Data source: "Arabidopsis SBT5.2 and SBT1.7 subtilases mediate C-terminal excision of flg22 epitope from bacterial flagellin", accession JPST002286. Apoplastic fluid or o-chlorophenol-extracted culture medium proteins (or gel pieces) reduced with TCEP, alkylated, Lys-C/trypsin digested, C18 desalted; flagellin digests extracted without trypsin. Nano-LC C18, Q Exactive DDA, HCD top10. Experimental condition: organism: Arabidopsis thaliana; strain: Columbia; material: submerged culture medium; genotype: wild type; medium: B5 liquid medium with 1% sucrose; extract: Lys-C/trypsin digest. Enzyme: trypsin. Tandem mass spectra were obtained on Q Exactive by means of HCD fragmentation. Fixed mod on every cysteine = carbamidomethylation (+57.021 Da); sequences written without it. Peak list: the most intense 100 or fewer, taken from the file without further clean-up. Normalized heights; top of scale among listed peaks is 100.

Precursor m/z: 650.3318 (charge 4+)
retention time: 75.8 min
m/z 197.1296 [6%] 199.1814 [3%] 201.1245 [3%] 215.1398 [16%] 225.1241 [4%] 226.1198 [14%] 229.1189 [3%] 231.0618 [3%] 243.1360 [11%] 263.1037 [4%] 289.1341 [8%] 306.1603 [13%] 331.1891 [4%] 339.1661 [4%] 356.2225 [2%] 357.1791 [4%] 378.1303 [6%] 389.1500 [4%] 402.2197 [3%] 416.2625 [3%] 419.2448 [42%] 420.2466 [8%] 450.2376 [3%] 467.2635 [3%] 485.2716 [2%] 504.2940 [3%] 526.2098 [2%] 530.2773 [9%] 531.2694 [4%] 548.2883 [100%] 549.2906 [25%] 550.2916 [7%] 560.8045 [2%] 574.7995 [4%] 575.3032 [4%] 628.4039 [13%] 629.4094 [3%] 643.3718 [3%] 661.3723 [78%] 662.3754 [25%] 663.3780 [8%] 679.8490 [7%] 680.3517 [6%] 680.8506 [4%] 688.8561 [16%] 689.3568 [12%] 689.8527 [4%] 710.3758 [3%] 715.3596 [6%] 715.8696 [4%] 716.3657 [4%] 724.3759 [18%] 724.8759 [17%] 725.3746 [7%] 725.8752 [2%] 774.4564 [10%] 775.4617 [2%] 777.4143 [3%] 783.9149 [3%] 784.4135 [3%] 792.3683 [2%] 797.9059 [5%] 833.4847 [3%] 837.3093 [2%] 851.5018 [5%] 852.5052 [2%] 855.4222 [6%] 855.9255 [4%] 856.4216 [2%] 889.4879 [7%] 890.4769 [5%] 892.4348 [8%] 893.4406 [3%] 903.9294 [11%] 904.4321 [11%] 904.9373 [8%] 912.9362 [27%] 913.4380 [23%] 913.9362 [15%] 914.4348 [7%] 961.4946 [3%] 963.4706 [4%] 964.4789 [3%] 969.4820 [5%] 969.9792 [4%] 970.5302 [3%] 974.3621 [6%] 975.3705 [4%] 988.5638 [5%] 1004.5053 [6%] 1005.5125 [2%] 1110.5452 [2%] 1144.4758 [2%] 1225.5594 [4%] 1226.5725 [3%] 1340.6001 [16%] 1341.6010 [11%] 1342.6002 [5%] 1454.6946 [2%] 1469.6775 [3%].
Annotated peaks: 306.1603 y2 +MR, 419.2448 y3 +I, 548.2883 y4 +E, 661.3723 y5 +L, 331.1891 y5++, 774.4564 y6 +L, 889.4879 y7 +D, 1004.5053 y8 +D, 243.1360 b2 +EL, 357.1791 b3 +N, 485.2716 b4 +K, 851.5018 b8, 988.5638 b9 +H, 574.7995 b10++ +C, 688.8561 b12++ +ID, 724.3759 b13++ +A, 797.9059 b14++ +F, 855.4222 b15++ +D, 912.9362 b16++ +D, 969.4820 b17++ +L, 289.1341 y2-NH3, 402.2197 y3-NH3, 530.2773 y4-H2O, 531.2694 y4-NH3, 225.1241 b2-H2O, 339.1661 b3-H2O, 467.2635 b4-H2O, 833.4847 b8-H2O, 679.8490 b12-H2O++, 715.3596 b13-H2O++, 903.9294 b16-H2O++, 215.1398 a2, 197.1296 internal PV, 201.1245 internal ID-CO, 229.1189 internal ID, 231.0618 internal DD, 263.1037 internal FD, 378.1303 internal FDD, 389.1500 internal CID, 504.2940 internal PVAVH, 526.2098 internal HCID, 420.2466 y3 M+1, 549.2906 y4 M+1, 550.2916 y4 M+2, 575.3032 b10++ M+1, 662.3754 y5 M+1, 663.3780 y5 M+2, 680.3517 b12-H2O++ M+1, 680.8506 b12-H2O++ M+2, 689.3568 b12++ M+1, 689.8527 b12++ M+2, 724.8759 b13++ M+1, 725.3746 b13++ M+2, 725.8752 b13++ M+3, 775.4617 y6 M+1, 852.5052 b8 M+1, 855.9255 b15++ M+1, 856.4216 b15++ M+2, 904.4321 b16-H2O++ M+1, 904.9373 b16-H2O++ M+2, 913.4380 b16++ M+1, 913.9362 b16++ M+2, 914.4348 b16++ M+3, 969.9792 b17++ M+1, 1005.5125 y8 M+1
Ranking:
1) ELNKPVAVHCIDAFDDLLEIMR	0.99
PTMs: only the fixed ones
Mass error: -0.0 ppm
Intensity explained: 81%
Bond coverage: 15 of 21
Neutral mass: 2597.298 Da